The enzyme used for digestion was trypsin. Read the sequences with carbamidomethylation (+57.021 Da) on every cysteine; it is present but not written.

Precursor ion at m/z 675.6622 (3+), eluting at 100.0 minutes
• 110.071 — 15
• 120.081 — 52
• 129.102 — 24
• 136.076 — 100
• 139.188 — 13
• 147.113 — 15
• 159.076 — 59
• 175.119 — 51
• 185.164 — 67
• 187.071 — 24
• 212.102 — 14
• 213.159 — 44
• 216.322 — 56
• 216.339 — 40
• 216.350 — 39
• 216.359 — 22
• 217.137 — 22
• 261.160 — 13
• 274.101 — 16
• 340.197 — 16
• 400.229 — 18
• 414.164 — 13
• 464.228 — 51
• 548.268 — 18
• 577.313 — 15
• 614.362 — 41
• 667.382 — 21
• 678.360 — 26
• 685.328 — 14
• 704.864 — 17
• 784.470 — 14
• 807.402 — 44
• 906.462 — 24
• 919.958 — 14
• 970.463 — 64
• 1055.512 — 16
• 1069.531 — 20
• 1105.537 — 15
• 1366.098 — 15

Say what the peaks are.
175.119 y1 +R; 464.228 y4 +AM[Oxidation]A; 577.313 y5 +I; 678.360 y6 +T; 807.402 y7 +E; 970.463 y8 +Y; 1069.531 y9 +V; 704.864 y12++ +PNK; 919.958 y17++; 187.071 b2 +DA; 274.101 b3 +S; 1055.512 b11; 400.229 y4-CH4SO; 614.362 y6-CH4SO; 906.462 y8-CH4SO; 414.164 b5-H2O; 159.076 a2; 212.102 internal-NP; 340.197 internal-PNK; 136.076 imm(Y)

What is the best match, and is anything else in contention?
1) DASGTANPNKVYETIAM[Oxidation]AR (confidence 0.99)